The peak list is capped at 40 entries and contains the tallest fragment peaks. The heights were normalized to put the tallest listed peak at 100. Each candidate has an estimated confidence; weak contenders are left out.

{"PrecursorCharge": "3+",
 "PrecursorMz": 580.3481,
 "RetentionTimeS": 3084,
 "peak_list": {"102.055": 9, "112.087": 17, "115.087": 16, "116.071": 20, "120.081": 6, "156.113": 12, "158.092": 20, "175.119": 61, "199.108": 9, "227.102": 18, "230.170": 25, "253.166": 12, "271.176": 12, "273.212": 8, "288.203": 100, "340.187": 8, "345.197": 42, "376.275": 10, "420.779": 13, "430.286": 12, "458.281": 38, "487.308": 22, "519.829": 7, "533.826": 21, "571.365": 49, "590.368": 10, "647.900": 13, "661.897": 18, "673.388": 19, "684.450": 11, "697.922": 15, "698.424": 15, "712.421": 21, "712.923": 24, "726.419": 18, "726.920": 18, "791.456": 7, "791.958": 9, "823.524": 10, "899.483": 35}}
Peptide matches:
  [TMT6plex]-DILLRPELE[Methyl]ELR (prob. 80%)
  [TMT6plex]-DILLRPELEE[Methyl]LR (prob. 10%)
The peaks do not settle the modification site.
Protein's organism: Mus musculus
Observed mass: 1738.022 Da
Ions assigned for the leading candidate:
  102.06 imm(E)
  112.09 imm(R-NH3)
  158.09 y(1)-NH3
  175.12 y(1)
  199.11 internal PE-CO
  227.10 internal PE
  230.17 tag ion
  271.18 y(2)-NH3
  288.20 y(2)
  340.19 internal PEL
  345.20 b(1)
  420.78 b(5)(2+)
  430.29 a(2)
  458.28 b(2)
  533.83 b(7)(2+)
  571.37 b(3)
  590.37 b(8)(2+)
  661.90 b(9)(2+)
  673.39 y(5)
  684.45 b(4)
  697.92 y(11)(2+)
  698.42 y(11)(2+) M+1
  726.42 b(10)(2+)
  726.92 b(10)(2+) M+1
  823.52 b(5)-NH3
  899.48 y(7)

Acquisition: Taxonomy: Mus musculus. Recorded for this sample: strain: C57BL/6 background; material: tibialis anterior muscle; health: mixed: healthy and Duchenne muscular dystrophy models; multiplexed genotypes: wild type, mdx, mdx52 (3 mice each); fraction: IEF fraction 51. The enzyme used for digestion was trypsin. Instrument: Q Exactive, HCD.